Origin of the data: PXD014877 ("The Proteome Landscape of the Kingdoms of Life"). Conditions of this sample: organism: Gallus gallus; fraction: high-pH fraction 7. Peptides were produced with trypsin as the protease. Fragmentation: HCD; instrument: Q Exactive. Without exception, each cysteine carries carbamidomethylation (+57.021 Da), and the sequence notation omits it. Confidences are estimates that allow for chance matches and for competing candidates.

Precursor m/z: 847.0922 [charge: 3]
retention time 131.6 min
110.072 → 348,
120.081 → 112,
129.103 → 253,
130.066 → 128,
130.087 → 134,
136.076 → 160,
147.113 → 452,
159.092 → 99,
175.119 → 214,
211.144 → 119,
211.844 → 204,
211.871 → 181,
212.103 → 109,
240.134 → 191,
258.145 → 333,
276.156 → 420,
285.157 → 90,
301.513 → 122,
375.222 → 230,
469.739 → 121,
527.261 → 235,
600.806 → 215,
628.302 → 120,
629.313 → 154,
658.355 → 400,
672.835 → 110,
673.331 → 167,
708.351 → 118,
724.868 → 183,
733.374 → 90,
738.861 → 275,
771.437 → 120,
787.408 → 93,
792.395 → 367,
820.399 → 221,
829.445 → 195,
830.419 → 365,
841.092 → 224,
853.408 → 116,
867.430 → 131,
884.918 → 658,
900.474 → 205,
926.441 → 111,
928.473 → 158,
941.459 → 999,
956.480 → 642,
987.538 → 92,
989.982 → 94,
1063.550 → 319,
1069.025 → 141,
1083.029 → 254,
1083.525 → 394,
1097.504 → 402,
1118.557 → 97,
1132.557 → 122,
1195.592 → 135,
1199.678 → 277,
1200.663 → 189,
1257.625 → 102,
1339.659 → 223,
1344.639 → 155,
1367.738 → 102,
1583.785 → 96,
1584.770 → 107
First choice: RGPTDTLGSAPAASGHYELPWVEK
Match confidence: high
Next best: none
Modifications: none | Calculated monoisotopic mass: 2538.2503 Da | Mass error: +1.8 ppm | Backbone bonds with an ion: 15 of 23 | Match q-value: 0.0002 | Protein match: Replication factor C subunit 2 (RFC2, P53033)
Fragment assignments:
110.072 → 348 (imm. H),
120.081 → 112 (?),
129.103 → 253 (y(1)-H2O),
130.066 → 128 (y(2)-NH3++),
130.087 → 134 (y(1)-NH3),
136.076 → 160 (imm. Y),
147.113 → 452 (y(1)),
159.092 → 99 (imm. W),
175.119 → 214 (?),
211.144 → 119 (internal-LP),
211.844 → 204 (?),
211.871 → 181 (?),
212.103 → 109 (?),
240.134 → 191 (internal-APA),
258.145 → 333 (y(2)-H2O),
276.156 → 420 (y(2)),
285.157 → 90 (?),
301.513 → 122 (?),
375.222 → 230 (y(3)),
469.739 → 121 (b(10)-H2O++),
527.261 → 235 (b(5)),
600.806 → 215 (y(9)++),
628.302 → 120 (b(6)),
629.313 → 154 (y(10)++),
658.355 → 400 (y(5)),
672.835 → 110 (y(11)++),
673.331 → 167 (y(11)++ M+1),
708.351 → 118 (y(12)++),
724.868 → 183 (?),
733.374 → 90 (?),
738.861 → 275 (b(16)++),
771.437 → 120 (y(6)),
787.408 → 93 (?),
792.395 → 367 (y(14)++),
820.399 → 221 (b(17)++),
829.445 → 195 (?),
830.419 → 365 (?),
841.092 → 224 (p-H2O+++),
853.408 → 116 (?),
867.430 → 131 (b(9)-H2O),
884.918 → 658 (b(18)++),
900.474 → 205 (y(7)),
926.441 → 111 (?),
928.473 → 158 (?),
941.459 → 999 (b(19)++),
956.480 → 642 (b(10)),
987.538 → 92 (?),
989.982 → 94 (b(20)++),
1063.550 → 319 (y(8)),
1069.025 → 141 (?),
1083.029 → 254 (b(21)++),
1083.525 → 394 (b(21)++ M+1),
1097.504 → 402 (?),
1118.557 → 97 (?),
1132.557 → 122 (b(22)++),
1195.592 → 135 (b(13)),
1199.678 → 277 (?),
1200.663 → 189 (?),
1257.625 → 102 (y(10)),
1339.659 → 223 (b(15)),
1344.639 → 155 (y(11)),
1367.738 → 102 (?),
1583.785 → 96 (y(14)),
1584.770 → 107 (?)